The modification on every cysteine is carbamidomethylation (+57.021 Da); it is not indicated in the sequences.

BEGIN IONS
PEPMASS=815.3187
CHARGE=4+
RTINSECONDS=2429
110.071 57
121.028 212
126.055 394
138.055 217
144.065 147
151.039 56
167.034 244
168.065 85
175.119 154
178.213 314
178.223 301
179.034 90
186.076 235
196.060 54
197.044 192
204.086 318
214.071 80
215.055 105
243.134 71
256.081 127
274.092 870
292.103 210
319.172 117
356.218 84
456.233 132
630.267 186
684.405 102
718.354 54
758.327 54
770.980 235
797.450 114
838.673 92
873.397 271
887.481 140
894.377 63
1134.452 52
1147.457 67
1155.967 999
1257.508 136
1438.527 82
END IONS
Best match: not identified

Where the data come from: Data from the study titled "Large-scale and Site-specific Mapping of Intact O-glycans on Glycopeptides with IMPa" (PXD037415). Organisms in this study: Homo sapiens and Mus musculus. The protein sample was treated with trypsin for digestion. Acquisition: HCD on Orbitrap Fusion Lumos.